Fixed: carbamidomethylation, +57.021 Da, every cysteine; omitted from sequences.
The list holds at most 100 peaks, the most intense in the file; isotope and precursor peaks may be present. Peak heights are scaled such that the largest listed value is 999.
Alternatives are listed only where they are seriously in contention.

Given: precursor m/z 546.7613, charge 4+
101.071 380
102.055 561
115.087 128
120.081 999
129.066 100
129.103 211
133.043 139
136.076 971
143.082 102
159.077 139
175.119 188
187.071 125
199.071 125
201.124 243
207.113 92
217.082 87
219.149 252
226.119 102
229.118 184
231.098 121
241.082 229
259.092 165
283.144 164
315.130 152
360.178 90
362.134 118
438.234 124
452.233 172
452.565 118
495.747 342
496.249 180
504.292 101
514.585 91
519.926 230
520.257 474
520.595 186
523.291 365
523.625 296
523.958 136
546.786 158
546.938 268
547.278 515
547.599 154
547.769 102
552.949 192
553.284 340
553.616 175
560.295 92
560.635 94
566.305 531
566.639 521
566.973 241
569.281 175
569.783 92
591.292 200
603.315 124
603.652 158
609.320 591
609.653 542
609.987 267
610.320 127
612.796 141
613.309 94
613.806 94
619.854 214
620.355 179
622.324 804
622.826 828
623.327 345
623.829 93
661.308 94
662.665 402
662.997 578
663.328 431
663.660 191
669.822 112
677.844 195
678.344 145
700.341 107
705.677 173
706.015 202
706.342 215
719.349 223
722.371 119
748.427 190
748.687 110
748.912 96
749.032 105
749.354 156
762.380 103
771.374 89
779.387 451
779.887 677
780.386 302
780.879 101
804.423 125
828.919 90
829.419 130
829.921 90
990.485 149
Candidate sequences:
- YRAEAQQNSFNATEAAKER: 0.90
Calculated monoisotopic mass: 2183.0356 Da; Share of listed intensity explained: 18%
Labelled peaks: 175.119 (y1), 804.423 (y7), 438.234 (y8^2+), 520.257 (b4), 591.292 (b5), 719.349 (b6), 360.178 (b6^2+), 101.071 (immonium Q), 102.055 (immonium E), 120.081 (immonium F), 136.076 (immonium Y)

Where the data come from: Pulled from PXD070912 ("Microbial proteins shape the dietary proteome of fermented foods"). Conditions of this sample: material: tempeh; extract: SDS lysate, S-Trap tryptic peptides. Proteins were proteolysed with trypsin. MS instrument: Orbitrap Exploris 480 | fragmentation: HCD.